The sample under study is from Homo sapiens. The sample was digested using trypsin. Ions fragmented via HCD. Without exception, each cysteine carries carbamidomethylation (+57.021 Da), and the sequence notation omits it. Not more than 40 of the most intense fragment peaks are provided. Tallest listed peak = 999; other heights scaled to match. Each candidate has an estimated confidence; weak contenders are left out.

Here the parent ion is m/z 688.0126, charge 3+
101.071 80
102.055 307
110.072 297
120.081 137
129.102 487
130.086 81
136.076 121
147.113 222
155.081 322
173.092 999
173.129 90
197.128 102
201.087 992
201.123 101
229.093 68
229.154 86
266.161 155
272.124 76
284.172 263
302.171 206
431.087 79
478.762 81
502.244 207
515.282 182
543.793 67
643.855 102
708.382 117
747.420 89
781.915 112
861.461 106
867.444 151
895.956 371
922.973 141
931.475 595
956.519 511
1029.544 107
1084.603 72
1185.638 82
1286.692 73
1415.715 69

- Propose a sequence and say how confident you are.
  1) AEAGGNFETTKPGELYIHK, probability 99%

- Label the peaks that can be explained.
  102.055 [Imm-E], 110.072 [Imm-H], 120.081 [Imm-F], 129.102 [y1-H2O], 130.086 [y1-NH3], 136.076 [Imm-Y], 147.113 [y1], 155.081 [int PG], 173.092 [a2], 201.087 [b2], 229.093 [int GGN], 266.161 [y2-H2O], 272.124 [b3], 284.172 [y2], 478.762 [y8^2], 643.855 [y11^2], 708.382 [y12^2], 781.915 [y13^2], 867.444 [y15^2], 895.956 [y16^2], 922.973 [y17-NH3^2], 931.475 [y17^2], 956.519 [y8], 1084.603 [y9]

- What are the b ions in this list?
  b2 and b3.

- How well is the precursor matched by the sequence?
  The calculated m/z comes out at 688.0128, for an error of -0.4 ppm.